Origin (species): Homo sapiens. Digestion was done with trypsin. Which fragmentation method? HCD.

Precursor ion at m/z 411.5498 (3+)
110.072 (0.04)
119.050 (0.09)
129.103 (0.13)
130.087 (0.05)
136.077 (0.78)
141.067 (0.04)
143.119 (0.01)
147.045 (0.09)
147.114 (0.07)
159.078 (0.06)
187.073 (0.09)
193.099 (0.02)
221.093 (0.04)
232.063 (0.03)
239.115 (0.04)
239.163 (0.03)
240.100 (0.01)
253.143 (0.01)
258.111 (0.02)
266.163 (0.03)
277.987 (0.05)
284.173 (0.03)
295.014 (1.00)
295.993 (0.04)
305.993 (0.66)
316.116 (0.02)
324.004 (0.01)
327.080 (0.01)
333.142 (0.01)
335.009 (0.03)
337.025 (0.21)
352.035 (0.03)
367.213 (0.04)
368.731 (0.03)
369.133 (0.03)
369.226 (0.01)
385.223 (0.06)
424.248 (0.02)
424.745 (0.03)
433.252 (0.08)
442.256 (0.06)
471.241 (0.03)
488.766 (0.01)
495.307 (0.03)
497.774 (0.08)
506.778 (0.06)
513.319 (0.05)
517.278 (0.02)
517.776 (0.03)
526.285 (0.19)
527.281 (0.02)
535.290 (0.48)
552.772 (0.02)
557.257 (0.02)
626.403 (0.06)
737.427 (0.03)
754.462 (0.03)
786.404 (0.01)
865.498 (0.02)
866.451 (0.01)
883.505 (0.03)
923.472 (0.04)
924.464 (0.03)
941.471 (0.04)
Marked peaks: y1 (147.11), y2 (284.17), y3 (385.22), y4 (513.32), y5 (626.40), y6 (754.46), y7 (883.51), y7(2+) (442.26), y8(2+) (506.78), y9(2+) (535.29), b2 (221.09), y1-H2O (129.10), y1-NH3 (130.09), y2-H2O (266.16), y3-H2O (367.21), y4-H2O (495.31), y6-H2O(2+) (368.73), y7-H2O (865.50), y7-H2O(2+) (433.25), y8-H2O(2+) (497.77), y9-H2O(2+) (526.29), a2 (193.10), int GE-CO (159.08), int GE (187.07), int TH (239.12), int EQ-H2O (240.10), int EQ (258.11), int GEE (316.12), imm. H (110.07), imm. Y (136.08)
Putative peptide: YGEEQLKTHK (prob. 99%)
Modified residues: none; Formula: C54H85N15O18; Calculated monoisotopic mass: 1231.6197 Da; Protein: F-BAR domain only protein 1 (FCHO1, O14526); Residues whose order the peaks leave open: none